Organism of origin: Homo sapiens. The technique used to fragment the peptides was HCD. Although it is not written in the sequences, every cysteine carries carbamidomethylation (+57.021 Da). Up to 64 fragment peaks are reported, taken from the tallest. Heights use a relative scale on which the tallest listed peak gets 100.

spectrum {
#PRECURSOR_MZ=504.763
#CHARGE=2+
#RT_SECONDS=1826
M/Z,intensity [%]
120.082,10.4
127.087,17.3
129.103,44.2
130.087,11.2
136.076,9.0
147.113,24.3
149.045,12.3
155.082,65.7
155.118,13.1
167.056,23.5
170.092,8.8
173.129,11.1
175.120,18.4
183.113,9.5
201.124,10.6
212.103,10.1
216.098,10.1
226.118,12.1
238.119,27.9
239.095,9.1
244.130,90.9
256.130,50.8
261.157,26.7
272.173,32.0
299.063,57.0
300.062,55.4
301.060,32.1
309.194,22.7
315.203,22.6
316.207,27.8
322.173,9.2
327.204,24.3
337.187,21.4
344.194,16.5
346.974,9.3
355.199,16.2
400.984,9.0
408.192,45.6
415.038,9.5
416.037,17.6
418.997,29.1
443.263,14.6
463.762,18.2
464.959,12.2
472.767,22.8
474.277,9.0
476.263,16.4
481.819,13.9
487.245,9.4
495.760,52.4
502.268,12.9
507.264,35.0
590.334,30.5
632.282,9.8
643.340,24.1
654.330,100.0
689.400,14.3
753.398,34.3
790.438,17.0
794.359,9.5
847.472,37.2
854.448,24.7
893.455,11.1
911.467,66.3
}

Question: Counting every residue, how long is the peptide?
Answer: 9 residues long.

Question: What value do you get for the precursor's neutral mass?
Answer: Neutral mass: 1007.511 Da; formula: (m/z − 1.00728) × 2.

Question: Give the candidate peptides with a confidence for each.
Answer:
#1 PGTVFVM(ox)NK | 0.99

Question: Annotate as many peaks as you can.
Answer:
147.11  y1
261.16  y2
408.19  y3
507.26  y4
654.33  y5
753.40  y6
854.45  y7
911.47  y8
155.08  b2
256.13  b3
355.20  b4
502.27  b5
129.10  y1-H2O
130.09  y1-NH3
244.13  y2-NH3
344.19  y3-CH4SO
443.26  y4-CH4SO
590.33  y5-CH4SO
689.40  y6-CH4SO
847.47  y8-CH4SO
893.46  y8-H2O
238.12  b3-H2O
337.19  b4-H2O
127.09  a2
327.20  a4
472.77  precursor-CH4SO++
495.76  precursor-H2O++
173.13  int(TV-CO)
183.11  int(TV-H2O)
201.12  int(TV)
120.08  imm(F)

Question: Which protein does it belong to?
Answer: Large ribosomal subunit protein mL39 (MRPL39, Q9NYK5), residues 75 to 83.

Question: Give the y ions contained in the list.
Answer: y1, y2, y3, y4, y5, y6, y7 and y8.